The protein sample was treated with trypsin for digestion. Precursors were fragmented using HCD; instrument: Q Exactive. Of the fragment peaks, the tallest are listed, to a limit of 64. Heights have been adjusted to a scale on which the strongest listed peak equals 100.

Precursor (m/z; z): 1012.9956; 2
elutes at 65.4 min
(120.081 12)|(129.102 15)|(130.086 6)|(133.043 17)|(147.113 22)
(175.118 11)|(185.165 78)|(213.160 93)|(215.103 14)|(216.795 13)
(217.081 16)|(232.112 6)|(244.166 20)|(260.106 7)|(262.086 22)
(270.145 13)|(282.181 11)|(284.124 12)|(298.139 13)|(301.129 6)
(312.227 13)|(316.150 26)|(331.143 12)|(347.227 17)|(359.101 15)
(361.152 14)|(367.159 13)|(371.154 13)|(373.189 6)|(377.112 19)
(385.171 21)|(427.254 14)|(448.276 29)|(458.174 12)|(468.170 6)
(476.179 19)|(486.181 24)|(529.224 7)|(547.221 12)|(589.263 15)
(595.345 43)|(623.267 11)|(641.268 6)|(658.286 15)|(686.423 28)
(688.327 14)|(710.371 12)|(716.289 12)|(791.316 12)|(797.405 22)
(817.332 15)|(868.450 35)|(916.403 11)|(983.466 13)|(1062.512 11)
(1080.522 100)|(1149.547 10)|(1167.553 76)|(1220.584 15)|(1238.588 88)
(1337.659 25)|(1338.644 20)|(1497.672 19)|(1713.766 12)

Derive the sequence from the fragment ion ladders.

Neutral precursor mass: 2023.977 Da, from m/z 1012.9956 at charge 2+.

Reading from the C-terminal end, the y series starts at water plus a proton (19.018):
y1 147.113: +128.095 = K
y3 347.227: +200.114 = a mass that would fit L/I + S, or T + V
y4 448.276: +101.049 = T
y5 595.345: +147.069 = F
y6 710.371: +115.026 = D
y7 797.405: +87.034 = S
y8 868.450: +71.045 = A
y9 983.466: +115.016 = D
y10 1080.522: +97.056 = P
y11 1167.553: +87.031 = S
y12 1238.588: +71.035 = A
y13 1337.659: +99.071 = V
y14 1497.672: +160.013 = C(+57.02)
y16 1713.766: +216.094 = a mass that would fit D + T, or E + S
End of the y ladder to MH+: 311.22 = a gap that this step does not resolve

Beginning at a proton (1.007), read the b ions from the N-terminus:
b2 213.160: +212.153 = a mass that would fit L/I + V
b3 312.227: +99.067 = V
b4 427.254: +115.027 = D
b6 688.327: +261.073 = a mass that would fit C(+57.02) + T, or M(+15.99) + N

Between the cleavages of b 427.254 and y 1497.672, by the precursor mass: 101.07 = T

Partial sequence: [212.153 Da]VDTC(+57.02)VASPDASDFT[200.114 Da]K.

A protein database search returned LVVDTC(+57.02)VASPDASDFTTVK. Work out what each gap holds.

LV weighs 212.152, for the gap of 212.153.
TV weighs 200.116, for the gap of 200.114.
Peptide mass: 2023.977 Da (calculated).

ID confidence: near certain, 99%
Annotated peaks: {"y1": 147.113, "y3": 347.227, "y4": 448.276, "y5": 595.345, "y6": 710.371, "y7": 797.405, "y8": 868.450, "y9": 983.466, "y10": 1080.522, "y11": 1167.553, "y12": 1238.588, "y13": 1337.659, "y14": 1497.672, "y16": 1713.766, "b2": 213.160, "b3": 312.227, "b4": 427.254, "b6": 688.327, "y1-H2O": 129.102, "y1-NH3": 130.086, "y10-H2O": 1062.512, "y11-H2O": 1149.547, "y12-H2O": 1220.584, "a2": 185.165, "int VD": 215.103, "int DT": 217.081, "int C(+57.02)V-CO": 232.112, "int C(+57.02)V": 260.106, "int TC(+57.02)": 262.086, "int PDA": 284.124, "int VDT-H2O": 298.139, "int VDT": 316.150, "int C(+57.02)VA": 331.143, "int DTC(+57.02)-H2O": 359.101, "int TC(+57.02)V": 361.152, "int ASPD": 371.154, "int DTC(+57.02)": 377.112, "int VDTC(+57.02)": 476.179, "int PDASD": 486.181, "F immonium": 120.081, "C(cam) immonium": 133.043}